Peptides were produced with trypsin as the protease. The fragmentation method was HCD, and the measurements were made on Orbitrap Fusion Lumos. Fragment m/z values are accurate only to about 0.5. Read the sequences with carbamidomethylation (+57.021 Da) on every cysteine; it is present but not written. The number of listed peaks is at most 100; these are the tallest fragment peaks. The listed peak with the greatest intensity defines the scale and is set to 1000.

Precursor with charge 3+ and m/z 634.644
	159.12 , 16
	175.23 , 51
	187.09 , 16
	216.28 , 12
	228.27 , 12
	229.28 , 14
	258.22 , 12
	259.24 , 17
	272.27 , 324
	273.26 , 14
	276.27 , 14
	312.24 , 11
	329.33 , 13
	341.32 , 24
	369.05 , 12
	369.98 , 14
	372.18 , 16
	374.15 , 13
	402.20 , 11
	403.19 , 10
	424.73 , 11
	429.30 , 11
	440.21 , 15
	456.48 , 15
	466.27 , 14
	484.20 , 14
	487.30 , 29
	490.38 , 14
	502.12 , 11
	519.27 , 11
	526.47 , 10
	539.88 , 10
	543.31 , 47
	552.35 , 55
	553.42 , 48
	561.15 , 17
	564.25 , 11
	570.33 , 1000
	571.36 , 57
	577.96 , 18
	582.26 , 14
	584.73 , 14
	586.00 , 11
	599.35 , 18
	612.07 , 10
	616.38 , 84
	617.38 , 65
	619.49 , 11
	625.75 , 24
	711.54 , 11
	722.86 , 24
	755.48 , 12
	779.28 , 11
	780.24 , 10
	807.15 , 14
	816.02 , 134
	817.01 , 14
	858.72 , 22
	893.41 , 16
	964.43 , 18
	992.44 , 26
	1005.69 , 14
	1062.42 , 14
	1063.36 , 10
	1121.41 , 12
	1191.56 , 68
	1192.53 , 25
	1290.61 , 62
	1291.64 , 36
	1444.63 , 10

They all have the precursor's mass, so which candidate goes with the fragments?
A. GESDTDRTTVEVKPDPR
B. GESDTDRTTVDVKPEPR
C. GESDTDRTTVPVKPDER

Answer: A
Matches among the b and y ions: 13 for A, 8 for B and 8 for C.

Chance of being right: 0.99
Explained peaks: y1 (175.23) | y2 (272.27) | b15++ (816.02) | y15++ (858.72) | b11 (1191.56) | b11 13C (1192.53) | b12 (1290.61) | b12 13C (1291.64)